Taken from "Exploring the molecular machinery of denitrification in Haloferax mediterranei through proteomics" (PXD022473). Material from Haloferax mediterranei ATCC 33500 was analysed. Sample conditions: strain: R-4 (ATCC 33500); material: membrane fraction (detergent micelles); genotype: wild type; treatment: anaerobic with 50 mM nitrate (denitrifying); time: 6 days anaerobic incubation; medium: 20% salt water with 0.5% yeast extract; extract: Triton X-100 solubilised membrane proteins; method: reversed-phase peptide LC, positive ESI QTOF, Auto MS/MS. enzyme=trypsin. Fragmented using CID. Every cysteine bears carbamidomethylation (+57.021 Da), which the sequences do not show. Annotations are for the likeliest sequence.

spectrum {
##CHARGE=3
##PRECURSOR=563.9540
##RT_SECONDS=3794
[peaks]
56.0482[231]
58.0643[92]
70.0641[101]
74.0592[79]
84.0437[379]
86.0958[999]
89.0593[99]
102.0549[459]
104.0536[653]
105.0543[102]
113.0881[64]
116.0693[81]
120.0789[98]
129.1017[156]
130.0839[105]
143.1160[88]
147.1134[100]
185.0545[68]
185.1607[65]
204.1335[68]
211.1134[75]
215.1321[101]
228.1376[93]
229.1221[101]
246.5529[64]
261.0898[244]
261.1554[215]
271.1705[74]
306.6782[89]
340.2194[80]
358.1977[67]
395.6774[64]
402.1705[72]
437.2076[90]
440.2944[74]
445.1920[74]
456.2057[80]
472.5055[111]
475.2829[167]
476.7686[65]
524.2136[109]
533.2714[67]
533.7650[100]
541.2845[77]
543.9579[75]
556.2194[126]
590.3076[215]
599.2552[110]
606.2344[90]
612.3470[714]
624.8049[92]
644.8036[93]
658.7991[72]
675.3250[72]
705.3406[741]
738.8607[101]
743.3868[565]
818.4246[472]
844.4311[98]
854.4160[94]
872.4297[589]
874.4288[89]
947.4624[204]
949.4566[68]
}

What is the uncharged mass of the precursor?
Multiplying (m/z − 1.00728) by 3 gives a neutral mass of 1688.840 Da.

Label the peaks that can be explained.
y1: 147.1134
y1(2+): 74.0592
y2: 261.1554
y4: 475.2829
y5: 590.3076
y6: 705.3406
y7: 818.4246
y8: 947.4624
b4: 440.2944
b6: 612.3470
b6(2+): 306.6782
b7: 743.3868
b8: 872.4297
b12(2+): 658.7991
y1-18: 129.1017
y1-17: 130.0839
b8-18: 854.4160
a8: 844.4311
int ME: 261.0898
int LDDT: 445.1920
immonium E-18: 84.0437
immonium L/I: 86.0958
immonium E: 102.0549
immonium M: 104.0536

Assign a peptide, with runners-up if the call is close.
RAVLGDMELDDTLNK - confident, 99%